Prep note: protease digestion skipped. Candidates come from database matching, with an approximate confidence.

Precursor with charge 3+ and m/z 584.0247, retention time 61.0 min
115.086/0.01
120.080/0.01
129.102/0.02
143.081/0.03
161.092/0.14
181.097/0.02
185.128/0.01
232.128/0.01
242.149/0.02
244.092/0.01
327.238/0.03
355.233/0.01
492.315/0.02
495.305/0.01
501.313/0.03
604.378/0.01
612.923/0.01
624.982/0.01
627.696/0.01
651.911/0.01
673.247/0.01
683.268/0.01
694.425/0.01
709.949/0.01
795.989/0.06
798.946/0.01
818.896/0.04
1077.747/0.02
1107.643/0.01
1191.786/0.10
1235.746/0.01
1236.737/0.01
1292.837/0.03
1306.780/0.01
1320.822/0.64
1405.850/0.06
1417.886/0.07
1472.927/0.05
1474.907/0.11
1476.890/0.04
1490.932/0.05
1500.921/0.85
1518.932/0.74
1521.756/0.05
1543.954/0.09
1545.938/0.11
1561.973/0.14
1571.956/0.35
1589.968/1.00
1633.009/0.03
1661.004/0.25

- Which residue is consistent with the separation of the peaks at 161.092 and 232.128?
  The observed gap, 71.036, agrees with the residue mass of alanine (A), 71.037.

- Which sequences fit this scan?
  {"LAGLKILRVINEPTAAA": "very strong, 99%"}

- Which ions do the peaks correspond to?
  143.081 y2-H2O+ | 161.092 y2+ | 185.128 b2+ | 232.128 y3+ | 242.149 b3+ | 244.092 NE internal | 327.238 a4+ | 355.233 b4+ | 651.911 b12-H2O++ | 1077.747 b10+ | 1191.786 b11+ | 1292.837 a12+ | 1320.822 b12+ | 1417.886 b13+ | 1490.932 a14+ | 1500.921 b14-H2O+ | 1518.932 b14+ | 1561.973 a15+ | 1571.956 b15-H2O+ | 1589.968 b15+ | 1633.009 a16+ | 1661.004 b16+

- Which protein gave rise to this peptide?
  Heat shock 70 kDa protein 13 (HSPA13, Q2TBX4), residues 192 to 208.

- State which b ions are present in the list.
  b2, b3, b4, b10, b11, b12, b13, b14, b15 and b16.

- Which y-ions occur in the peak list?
  y2 and y3.

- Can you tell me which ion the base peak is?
  The peak at m/z 1589.968 is assigned to b15+, which represents the first 15 residues (LAGLKILRVINEPTA), charge 1+.